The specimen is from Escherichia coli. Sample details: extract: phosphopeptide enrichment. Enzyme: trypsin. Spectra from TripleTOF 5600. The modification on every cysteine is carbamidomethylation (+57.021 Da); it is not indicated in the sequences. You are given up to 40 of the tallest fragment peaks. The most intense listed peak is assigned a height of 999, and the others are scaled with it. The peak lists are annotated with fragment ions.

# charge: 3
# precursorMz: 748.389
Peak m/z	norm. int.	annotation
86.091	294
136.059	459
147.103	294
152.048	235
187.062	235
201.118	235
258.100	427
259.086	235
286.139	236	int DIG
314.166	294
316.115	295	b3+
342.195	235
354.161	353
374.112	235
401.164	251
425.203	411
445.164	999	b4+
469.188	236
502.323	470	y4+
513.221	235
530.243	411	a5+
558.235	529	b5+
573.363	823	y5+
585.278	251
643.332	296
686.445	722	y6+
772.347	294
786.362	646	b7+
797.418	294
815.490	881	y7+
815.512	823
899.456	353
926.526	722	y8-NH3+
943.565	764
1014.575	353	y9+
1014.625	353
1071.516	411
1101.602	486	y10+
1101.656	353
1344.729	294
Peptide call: ADEQ[Deamidated]ILDIGDASAQELAEILK
Assignment confidence: 98%
Runners-up: -
Modifications: deamidation on Q4
Chemical formula: C96H159N23O38
Calculated monoisotopic mass: 2242.1216 Da
Intensity explained: 45%
Cleavages seen: 10 of 20
Source protein: Phosphoglycerate kinase (pgk, Q8XD03)
Position in protein: 279-299